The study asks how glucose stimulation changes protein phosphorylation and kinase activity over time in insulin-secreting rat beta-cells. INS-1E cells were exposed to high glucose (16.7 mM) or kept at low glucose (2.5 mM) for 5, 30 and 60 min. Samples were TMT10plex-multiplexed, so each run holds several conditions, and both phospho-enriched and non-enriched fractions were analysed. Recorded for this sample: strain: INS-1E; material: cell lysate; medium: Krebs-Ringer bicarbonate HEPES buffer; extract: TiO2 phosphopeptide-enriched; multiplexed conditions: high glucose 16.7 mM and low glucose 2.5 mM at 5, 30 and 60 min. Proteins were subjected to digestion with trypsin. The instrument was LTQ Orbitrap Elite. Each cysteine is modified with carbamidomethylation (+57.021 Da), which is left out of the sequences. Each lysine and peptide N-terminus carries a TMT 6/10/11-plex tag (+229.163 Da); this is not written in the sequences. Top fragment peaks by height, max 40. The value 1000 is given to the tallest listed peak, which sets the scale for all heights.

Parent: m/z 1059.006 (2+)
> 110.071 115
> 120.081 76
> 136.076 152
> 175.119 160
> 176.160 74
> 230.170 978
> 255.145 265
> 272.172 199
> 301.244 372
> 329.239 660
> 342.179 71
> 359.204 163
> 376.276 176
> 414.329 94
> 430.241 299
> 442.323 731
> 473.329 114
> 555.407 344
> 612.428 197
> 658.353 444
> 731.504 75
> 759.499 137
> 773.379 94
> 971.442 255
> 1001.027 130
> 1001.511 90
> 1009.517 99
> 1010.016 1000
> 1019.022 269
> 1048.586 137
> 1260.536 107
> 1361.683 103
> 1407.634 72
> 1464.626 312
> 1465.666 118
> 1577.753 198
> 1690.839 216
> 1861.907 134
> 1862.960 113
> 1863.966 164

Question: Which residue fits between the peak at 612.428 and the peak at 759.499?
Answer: A gap of 147.071 fits phenylalanine (F), residue mass 147.068.

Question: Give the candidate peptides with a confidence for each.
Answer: {"VLLGFSSDES(+79.97)DVEASPR": 0.98}

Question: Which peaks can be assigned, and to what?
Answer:
175.12,y1
272.17,y2
359.20,y3
430.24,y4
658.35,y6
773.38,y7
329.24,b1
442.32,b2
555.41,b3
612.43,b4
759.50,b5
1048.59,b8
255.15,y2-NH3
342.18,y3-NH3
971.44,y9-H3PO4
1260.54,y12-H3PO4
1464.63,y14-H3PO4
1361.68,b11-H3PO4
301.24,a1
414.33,a2
731.50,a5
1010.02,precursor-H3PO4++
120.08,immonium F
230.17,tag ion

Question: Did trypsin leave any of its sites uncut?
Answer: Count: 0.

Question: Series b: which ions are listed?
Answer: b1, b2, b3, b4, b5 and b8.

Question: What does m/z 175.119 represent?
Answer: You are looking at y1 at m/z 175.119, which corresponds to the last residue (R), charge 1+.